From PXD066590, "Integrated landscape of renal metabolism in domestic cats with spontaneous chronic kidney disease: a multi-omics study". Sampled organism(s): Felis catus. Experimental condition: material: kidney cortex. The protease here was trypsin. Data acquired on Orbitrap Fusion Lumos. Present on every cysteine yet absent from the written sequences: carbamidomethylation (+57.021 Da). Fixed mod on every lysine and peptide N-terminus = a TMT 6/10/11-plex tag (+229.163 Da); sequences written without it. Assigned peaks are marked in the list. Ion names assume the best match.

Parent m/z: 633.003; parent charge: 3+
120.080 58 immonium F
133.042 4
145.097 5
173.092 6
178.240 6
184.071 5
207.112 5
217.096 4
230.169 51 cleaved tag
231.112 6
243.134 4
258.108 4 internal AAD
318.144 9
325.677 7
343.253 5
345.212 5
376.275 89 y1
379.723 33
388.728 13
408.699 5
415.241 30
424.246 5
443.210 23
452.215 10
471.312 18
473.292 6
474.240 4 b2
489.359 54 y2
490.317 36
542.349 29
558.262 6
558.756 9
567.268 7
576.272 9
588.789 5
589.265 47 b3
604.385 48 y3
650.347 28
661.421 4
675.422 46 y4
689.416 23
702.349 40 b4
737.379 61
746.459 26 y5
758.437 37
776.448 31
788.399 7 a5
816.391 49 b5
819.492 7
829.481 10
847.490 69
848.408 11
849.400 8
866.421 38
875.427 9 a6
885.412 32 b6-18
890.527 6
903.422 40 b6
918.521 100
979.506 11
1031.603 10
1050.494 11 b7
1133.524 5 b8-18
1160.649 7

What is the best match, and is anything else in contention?
EDDLNSFTAADLK
Confidence: 99%
Probable co-eluting peptide: LQAFSAAIESCNK, 3+, precursor 633.01. Ions: b2 (471.312) | y2 (490.317) | b3 (542.349) | y3 (650.347) | b4 (689.416) | y4 (737.379) | b5 (776.448) | b6 (847.490) | y5 (866.421) | b7 (918.521) | y6 (979.506) | b8 (1031.603) | b9 (1160.649)